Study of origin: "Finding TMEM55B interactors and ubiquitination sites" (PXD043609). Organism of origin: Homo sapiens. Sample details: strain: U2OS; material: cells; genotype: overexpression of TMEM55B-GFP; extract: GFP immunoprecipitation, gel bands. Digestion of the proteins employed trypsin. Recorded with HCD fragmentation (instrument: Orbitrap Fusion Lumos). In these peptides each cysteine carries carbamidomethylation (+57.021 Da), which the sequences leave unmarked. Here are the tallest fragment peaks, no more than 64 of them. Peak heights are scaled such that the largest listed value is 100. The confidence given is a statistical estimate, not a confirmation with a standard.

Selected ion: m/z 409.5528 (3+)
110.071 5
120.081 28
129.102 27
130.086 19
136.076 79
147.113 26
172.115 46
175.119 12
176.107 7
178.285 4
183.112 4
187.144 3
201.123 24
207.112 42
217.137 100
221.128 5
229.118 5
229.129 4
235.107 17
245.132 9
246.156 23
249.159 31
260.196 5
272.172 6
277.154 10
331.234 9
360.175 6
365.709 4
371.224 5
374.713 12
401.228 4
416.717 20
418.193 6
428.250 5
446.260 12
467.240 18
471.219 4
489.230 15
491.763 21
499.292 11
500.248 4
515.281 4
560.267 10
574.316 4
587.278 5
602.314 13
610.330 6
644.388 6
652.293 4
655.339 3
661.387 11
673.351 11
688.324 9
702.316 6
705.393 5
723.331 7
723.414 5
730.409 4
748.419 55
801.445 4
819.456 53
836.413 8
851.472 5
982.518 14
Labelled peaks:
217.14  a2
136.08  Imm-Y
748.42  y7
819.46  y8
207.11  int(YA-CO)
249.16  int(IY-CO)
129.10  y1-H2O
147.11  y1
491.76  y9++
130.09  y1-NH3
235.11  int(YA)
982.52  y9
374.71  y7++
446.26  y4
661.39  y6
277.15  int(IY)
331.23  y3
245.13  b2
418.19  int(SSKD)
428.25  y4-H2O
260.20  y2
801.45  y8-H2O
401.23  y8-H2O++
730.41  y7-H2O
365.71  y7-H2O++
Matches:
1. MIYASSKDAIK, 0.99
Modified residues: none
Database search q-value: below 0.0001
Measured neutral mass: 1225.637 Da
Stretches of unproven order: M1-I2, S6-K7